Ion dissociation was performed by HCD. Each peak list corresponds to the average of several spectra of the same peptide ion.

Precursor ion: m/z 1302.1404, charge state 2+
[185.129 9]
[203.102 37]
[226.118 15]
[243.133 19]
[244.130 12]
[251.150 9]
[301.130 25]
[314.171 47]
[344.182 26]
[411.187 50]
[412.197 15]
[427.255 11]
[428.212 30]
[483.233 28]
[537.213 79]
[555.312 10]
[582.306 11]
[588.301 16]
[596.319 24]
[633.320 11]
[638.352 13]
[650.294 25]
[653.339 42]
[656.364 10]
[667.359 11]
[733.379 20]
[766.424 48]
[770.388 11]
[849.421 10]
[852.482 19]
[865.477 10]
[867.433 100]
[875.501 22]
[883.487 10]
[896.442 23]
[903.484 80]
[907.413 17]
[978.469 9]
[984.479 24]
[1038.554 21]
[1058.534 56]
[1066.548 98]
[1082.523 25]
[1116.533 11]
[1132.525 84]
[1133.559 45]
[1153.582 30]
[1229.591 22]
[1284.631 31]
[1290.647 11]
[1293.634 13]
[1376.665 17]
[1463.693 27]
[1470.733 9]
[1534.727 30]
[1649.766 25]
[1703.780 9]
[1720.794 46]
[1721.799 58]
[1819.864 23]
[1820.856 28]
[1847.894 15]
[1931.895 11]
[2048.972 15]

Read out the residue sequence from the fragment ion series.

The neutral mass calculated from the precursor m/z 1302.1404 and charge 2+ is 2602.266 Da.

We read the y series from the C-terminus, starting from water plus a proton (19.018):
y? 633.320: +614.302 = a gap, left open
y? 770.388: +137.068 = H
y? 867.433: +97.045 = P
y? 1082.523: +215.090 = a gap that may be N + T, or Q + S (this step gives no order)
y? 1229.591: +147.068 = F
y? 1376.665: +147.074 = F
y? 1463.693: +87.028 = S
y? 1534.727: +71.034 = A
y? 1649.766: +115.039 = D
y? 1720.794: +71.028 = A
y? 1819.864: +99.070 = V
y? 2048.972: +229.108 = a gap that may be Q + T (this step gives no order)
From: last y ion; to: whole peptide (MH+); difference: 554.30 = a gap, left open

b-ion series, N-terminus onward, starting at 1.007 (a proton):
b2 243.133: +242.126 = a gap that may be E + L/I, or K + N (this step gives no order)
b3 314.171: +71.038 = A
b4 427.255: +113.084 = L/I
b5 555.312: +128.057 = Q
b6 656.364: +101.052 = T
b8 883.487: +227.123 = a gap that may be A + R, or L/I + N, or Q + V (this step gives no order)

From b 656.364, y 1819.864 and the neutral mass: 128.05 = Q

That gives [gap 242.126]ALQTQVADASFF[gap 215.090]PH[gap 614.302]; these steps do not settle the rest. Each L may be isoleucine.

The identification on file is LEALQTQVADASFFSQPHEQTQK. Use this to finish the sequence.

242.126 Da is LE, whose residues add up to 242.127.
215.090 Da is SQ, whose residues add up to 215.091.
614.302 Da is EQTQK, whose residues add up to 614.302.
Calculated mass 2602.266 Da; observed 2602.266 Da.

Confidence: high, 99%
Identified fragments: y5 633.32 | y6 770.39 | y7 867.43 | y9 1082.52 | y10 1229.59 | y11 1376.67 | y12 1463.69 | y13 1534.73 | y14 1649.77 | y15 1720.79 | y16 1819.86 | y18 2048.97 | b2 243.13 | b3 314.17 | b4 427.26 | b5 555.31 | b6 656.36 | b8 883.49 | y7-18 849.42 | y8-17 978.47 | y15-17 1703.78 | b6-18 638.35 | b8-18 865.48 | parent-17^2 1293.63 | y15 13C 1721.80 | y16 13C 1820.86